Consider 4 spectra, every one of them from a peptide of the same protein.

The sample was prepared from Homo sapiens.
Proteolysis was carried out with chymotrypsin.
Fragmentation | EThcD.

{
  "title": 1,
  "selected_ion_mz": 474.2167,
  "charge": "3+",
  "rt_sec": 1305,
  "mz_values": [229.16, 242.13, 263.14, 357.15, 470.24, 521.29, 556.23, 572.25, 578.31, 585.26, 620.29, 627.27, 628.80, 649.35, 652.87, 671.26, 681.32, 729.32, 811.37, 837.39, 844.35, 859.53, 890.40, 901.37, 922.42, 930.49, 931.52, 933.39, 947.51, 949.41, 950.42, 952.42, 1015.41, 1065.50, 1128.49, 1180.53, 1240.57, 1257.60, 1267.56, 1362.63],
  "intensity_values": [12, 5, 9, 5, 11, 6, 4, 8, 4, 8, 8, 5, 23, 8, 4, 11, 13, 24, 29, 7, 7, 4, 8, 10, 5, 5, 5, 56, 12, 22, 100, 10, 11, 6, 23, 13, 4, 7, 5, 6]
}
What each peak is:
521.29  z4
578.31  z5
837.39  z8
952.42  z9
1065.50  z10
1180.53  z11
1267.56  z12
556.23  b11++
620.29  b12++
242.13  c2
357.15  c3
470.24  c4
585.26  c5
729.32  c7
844.35  c8
901.37  c9
1015.41  c10
1128.49  c11
628.80  c12++
950.42  y9-H2O
Candidate: HSDIDSGDGNIKY, 0.99

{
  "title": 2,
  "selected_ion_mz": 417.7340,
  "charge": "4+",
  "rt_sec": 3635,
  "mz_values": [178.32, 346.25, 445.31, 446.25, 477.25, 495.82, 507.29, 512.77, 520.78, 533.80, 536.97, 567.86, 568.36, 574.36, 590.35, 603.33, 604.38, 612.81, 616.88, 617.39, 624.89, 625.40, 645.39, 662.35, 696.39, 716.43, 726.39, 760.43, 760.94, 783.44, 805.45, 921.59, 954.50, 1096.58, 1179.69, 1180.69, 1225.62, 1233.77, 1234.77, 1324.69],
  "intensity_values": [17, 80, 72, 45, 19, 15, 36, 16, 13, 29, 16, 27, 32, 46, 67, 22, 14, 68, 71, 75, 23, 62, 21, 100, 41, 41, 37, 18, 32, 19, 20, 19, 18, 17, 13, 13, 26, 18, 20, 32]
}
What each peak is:
520.78  y9++
603.33  z5
477.25  z8++
512.77  z9++
612.81  z11++
662.35  z12++
726.39  z13++
346.25  c3
445.31  c4
574.36  c5
645.39  c6
716.43  c7
533.80  c10++
1179.69  c11
590.35  c11++
696.39  c13++
760.43  c14++
507.29  c14+++
954.50  z8+H
1096.58  z10+H
1225.62  z11+H
1324.69  z12+H
760.94  c14++ isotope
1180.69  c11 isotope
Candidate: SLKVEAANVHIDPKF, 0.99

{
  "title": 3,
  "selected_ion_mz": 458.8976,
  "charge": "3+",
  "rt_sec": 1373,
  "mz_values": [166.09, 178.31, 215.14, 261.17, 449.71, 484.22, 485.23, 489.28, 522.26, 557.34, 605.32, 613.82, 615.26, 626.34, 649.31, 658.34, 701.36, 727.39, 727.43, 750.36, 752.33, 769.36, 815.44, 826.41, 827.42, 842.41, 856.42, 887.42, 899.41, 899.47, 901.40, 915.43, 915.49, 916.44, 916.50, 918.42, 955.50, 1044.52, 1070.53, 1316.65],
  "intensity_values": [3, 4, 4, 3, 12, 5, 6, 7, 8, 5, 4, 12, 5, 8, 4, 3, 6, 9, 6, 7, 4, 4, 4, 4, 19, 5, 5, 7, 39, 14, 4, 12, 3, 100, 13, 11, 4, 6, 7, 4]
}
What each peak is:
166.09  y1
649.31  z5
750.36  z6
887.42  z7
522.26  z8++
489.28  c4
626.34  c5
727.39  c6
842.41  c7
955.50  c8
1070.53  c9
613.82  c10++
1044.52  z8+H
Candidate: SIDRHTDLDRF, 0.99

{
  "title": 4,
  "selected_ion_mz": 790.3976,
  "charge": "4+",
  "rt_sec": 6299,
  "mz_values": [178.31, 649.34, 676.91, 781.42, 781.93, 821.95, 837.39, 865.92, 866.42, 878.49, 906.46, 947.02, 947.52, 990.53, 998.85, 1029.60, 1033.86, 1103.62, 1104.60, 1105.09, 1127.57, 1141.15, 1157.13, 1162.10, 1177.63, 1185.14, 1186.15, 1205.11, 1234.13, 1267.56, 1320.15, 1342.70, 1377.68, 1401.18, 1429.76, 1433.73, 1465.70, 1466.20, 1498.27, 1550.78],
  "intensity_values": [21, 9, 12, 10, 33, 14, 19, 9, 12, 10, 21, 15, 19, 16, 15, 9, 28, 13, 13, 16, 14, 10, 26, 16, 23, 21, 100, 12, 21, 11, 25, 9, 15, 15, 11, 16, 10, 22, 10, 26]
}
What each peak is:
837.39  z8
1267.56  z12
865.92  z16++
1127.57  z21++
1401.18  z26++
1465.70  z27++
906.46  c8
1429.76  c13
821.95  c15++
878.49  c16++
947.02  c17++
990.53  c18++
1162.10  c21++
1234.13  c23++
1320.15  c25++
1433.73  c27++
998.85  c28+++
866.42  z16++ isotope
947.52  c17++ isotope
1466.20  z27++ isotope
Candidate: VIEEYTGPDPVLVGRLHSDIDSGDGNIKY, 0.99

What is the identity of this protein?
Cadherin-11 (CDH11, P55287).

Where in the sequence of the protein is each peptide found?
VIEEYTGPDPVLVGRLHSDIDSGDGNIKY (62-90), HSDIDSGDGNIKY (78-90), SLKVEAANVHIDPKF (344-358), SIDRHTDLDRF (420-430).

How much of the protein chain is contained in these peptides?
7% of the protein: 55 of 796 residues.